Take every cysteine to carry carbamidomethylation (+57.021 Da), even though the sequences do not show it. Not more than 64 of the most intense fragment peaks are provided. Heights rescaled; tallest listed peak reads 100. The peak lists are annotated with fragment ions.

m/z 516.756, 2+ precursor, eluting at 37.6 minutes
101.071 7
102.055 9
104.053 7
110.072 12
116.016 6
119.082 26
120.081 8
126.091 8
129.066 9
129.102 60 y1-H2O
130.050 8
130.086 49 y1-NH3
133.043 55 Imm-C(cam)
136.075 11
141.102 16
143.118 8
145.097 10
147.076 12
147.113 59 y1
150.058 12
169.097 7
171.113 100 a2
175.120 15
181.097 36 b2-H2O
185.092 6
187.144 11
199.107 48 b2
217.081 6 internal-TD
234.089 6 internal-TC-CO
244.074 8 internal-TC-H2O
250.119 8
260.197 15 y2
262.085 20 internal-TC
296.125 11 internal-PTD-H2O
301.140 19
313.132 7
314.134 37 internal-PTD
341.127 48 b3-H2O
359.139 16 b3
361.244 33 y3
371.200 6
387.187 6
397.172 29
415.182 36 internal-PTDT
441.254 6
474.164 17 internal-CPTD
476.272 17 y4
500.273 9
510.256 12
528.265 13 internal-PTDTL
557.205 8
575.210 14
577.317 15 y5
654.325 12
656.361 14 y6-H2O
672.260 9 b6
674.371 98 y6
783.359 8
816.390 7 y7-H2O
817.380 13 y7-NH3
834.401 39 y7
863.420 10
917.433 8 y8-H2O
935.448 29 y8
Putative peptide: PTCPTDTLK
Est. probability: 0.99
Chemical formula: C43H73N11O16S
Monoisotopic mass: 1031.4957 Da
Bonds covered: 8 of 8
Observed mass: 1031.497 Da
Order taken from the database: none

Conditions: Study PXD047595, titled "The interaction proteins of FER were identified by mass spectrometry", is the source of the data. In terms of species, the sample is from Arabidopsis thaliana. Experimental condition: genotype: FER-GFP transgenic; treatment: FER-GFP pull-down. Proteins were digested with trypsin. Instrument and fragmentation method: Q Exactive Plus, HCD.